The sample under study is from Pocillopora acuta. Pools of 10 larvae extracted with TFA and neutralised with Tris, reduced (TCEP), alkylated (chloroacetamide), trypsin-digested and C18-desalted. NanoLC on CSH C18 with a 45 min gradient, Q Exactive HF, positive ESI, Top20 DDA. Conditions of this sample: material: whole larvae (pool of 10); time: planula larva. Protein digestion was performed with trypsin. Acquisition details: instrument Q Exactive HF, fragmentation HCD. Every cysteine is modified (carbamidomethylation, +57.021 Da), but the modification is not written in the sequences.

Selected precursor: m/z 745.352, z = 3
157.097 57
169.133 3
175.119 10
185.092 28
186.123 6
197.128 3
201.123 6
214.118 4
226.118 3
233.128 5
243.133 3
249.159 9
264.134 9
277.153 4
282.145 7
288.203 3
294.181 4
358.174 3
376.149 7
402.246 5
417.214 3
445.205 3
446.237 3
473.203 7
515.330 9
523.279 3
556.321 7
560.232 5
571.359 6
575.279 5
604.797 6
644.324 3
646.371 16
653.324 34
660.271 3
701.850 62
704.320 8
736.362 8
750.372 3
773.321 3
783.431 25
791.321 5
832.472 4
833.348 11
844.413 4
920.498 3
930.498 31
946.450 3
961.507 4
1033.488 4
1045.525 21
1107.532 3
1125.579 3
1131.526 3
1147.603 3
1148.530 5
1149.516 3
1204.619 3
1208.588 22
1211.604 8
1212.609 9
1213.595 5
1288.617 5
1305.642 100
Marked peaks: 175.119 is y1 +R; 446.237 is y4 +EAA; 575.279 is y5 +E; 704.320 is y6 +E; 833.348 is y7 +E; 946.450 is y8 +L; 1033.488 is y9 +S; 1148.530 is y10 +D; 844.413 is b7; 1288.617 is b11
Proposed peptides:
1. LMKDIQDLEDSLEEEEAAR - very likely
Molecular formula: C92H152N24O38S
Monoisotopic mass: 2233.0420 Da
Matched intensity: 9%
Cleavages seen: 9 of 18
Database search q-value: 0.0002